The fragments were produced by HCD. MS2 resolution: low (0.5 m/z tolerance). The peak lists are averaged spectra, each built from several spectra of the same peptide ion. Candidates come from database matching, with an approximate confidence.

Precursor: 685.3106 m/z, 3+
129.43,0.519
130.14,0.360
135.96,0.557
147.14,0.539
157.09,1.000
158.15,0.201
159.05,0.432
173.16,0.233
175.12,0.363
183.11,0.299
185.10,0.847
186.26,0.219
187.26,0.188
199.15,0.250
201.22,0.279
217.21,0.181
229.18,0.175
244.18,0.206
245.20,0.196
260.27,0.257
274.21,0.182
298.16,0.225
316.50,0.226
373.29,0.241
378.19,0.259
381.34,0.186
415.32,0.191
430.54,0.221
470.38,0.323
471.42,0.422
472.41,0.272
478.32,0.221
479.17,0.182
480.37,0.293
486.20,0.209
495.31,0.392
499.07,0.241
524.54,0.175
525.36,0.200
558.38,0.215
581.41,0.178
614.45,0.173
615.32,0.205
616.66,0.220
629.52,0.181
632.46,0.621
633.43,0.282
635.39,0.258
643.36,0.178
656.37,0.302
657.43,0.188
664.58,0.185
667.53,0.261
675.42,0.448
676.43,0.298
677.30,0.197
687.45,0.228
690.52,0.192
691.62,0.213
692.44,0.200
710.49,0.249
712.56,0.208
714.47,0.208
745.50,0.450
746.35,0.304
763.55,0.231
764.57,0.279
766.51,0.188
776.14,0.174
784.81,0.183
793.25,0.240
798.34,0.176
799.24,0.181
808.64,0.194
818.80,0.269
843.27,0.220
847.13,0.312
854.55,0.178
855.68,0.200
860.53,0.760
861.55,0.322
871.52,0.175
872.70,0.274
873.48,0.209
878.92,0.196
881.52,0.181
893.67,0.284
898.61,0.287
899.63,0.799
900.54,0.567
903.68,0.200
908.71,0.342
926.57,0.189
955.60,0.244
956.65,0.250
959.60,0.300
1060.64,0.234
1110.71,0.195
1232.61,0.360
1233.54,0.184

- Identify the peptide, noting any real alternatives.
  SPIDDM(ox)FGDTVDLHNYAK
Conf.: 99%

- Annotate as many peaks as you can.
  135.96,imm. Y
147.14,y1
157.09,a2
185.10,b2
201.22,y2-NH3
298.16,b3
381.34,y3
478.32,y4-NH3
495.31,y4
632.46,y5
633.43,y5+i
656.37,y17^3
675.42,b6
690.52,y12^2
745.50,y6
860.53,y7
861.55,y7+i
878.92,y15^2
959.60,y8
1060.64,y9
1232.61,y11
1233.54,y11+i

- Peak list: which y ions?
  y1, y3, y4, y5, y6, y7, y8, y9, y11, y12, y15 and y17.

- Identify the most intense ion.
  m/z: 157.09 | Ion: a2 | Description: the first 2 residues (SP), charge 1+, minus CO

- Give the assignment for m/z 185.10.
  The ion b2 accounts for m/z 185.10: the first 2 residues (SP), charge 1+.